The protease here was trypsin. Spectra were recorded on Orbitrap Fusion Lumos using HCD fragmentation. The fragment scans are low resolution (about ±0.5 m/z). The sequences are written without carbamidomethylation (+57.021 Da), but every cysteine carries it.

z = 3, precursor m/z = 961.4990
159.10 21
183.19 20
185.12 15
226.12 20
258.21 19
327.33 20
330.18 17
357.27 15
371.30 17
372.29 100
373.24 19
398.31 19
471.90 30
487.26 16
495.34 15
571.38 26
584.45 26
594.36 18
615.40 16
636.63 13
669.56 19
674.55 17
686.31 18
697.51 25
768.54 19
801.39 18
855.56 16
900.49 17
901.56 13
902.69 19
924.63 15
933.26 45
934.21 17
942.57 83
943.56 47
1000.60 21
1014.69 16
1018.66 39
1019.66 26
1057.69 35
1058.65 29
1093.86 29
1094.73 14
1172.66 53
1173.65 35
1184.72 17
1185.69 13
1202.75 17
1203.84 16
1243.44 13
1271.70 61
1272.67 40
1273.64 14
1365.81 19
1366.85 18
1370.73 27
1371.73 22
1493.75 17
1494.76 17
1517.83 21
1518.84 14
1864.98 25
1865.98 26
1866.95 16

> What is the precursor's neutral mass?
The value is 2881.475 Da, the product of (m/z − 1.00728) and 3.

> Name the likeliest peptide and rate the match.
1. KVVAWLASYPSYFVVDDPTEKDPQK 99%

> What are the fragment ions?
159.10: immonium W | 258.21: y2-17 | 327.33: b3 | 372.29: y3 | 373.24: y3 M+1 | 398.31: b4 | 471.90: y8(2+) | 487.26: y4 | 584.45: b5 | 615.40: y5 | 636.63: y11(2+) | 669.56: a6 | 674.55: b12-18(2+) | 686.31: y12(2+) | 697.51: b6 | 768.54: b7 | 855.56: b8 | 933.26: y16(2+) | 942.57: y8 | 943.56: y8 M+1 | 1000.60: b9-18 | 1014.69: y17(2+) | 1018.66: b9 | 1057.69: y9 | 1058.65: y9 M+1 | 1093.86: y19(2+) | 1172.66: y10 | 1173.65: y10 M+1 | 1184.72: b11-18 | 1202.75: b11 | 1203.84: b11 M+1 | 1243.44: y21(2+) | 1271.70: y11 | 1272.67: y11 M+1 | 1365.81: b12 | 1366.85: b12 M+1 | 1370.73: y12 | 1371.73: y12 M+1 | 1517.83: y13 | 1518.84: y13 M+1 | 1864.98: y16 | 1865.98: y16 M+1

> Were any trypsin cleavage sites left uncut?
2 altogether: after K1 and K21.

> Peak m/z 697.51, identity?
m/z 697.51 corresponds to b6, i.e. the first 6 residues (KVVAWL), charge 1+.